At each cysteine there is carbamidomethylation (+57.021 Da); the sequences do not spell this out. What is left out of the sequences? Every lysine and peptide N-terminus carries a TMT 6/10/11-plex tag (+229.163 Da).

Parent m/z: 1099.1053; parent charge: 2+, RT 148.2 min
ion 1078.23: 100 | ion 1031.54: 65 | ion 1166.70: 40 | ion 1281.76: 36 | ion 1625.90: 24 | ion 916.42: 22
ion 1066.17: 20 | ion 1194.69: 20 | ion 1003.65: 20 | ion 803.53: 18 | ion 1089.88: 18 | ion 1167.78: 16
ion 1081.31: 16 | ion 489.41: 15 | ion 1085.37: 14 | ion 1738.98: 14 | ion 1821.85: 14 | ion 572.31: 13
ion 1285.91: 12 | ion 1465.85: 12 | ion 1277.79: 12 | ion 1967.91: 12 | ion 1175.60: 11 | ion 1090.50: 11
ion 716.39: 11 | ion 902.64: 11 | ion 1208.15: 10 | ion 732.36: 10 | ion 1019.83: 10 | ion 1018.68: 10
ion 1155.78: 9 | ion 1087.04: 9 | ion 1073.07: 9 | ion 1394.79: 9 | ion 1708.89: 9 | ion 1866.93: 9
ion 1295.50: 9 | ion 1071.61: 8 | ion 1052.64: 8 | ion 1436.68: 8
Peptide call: TGAICAIDYTWNLLK
Confidence: high, 99%
Modifications: only the fixed ones
Calculated monoisotopic mass: 2196.2019 Da
Precursor error: -2.6 ppm
Share of listed intensity explained: 55%
Bonds covered: 12 of 14
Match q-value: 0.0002
Taxon: Homo sapiens
Ions assigned: 489.41 (y2+); 572.31 (b4+); 716.39 (y4+); 732.36 (b5+); 803.53 (b6+); 902.64 (y5+); 916.42 (b7+); 1003.65 (y6+); 1031.54 (b8+); 1166.70 (y7+); 1167.78 (y7+ 13C); 1194.69 (b9+); 1281.76 (y8+); 1394.79 (y9+); 1465.85 (y10+); 1625.90 (y11+); 1708.89 (b13+); 1738.98 (y12+); 1821.85 (b14+); 1866.93 (y14+)

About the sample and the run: Derived from Homo sapiens. Digestion protease: trypsin. Acquired on Orbitrap Fusion Lumos with CID. Fragments were measured at unit resolution, so match them within 0.5 m/z.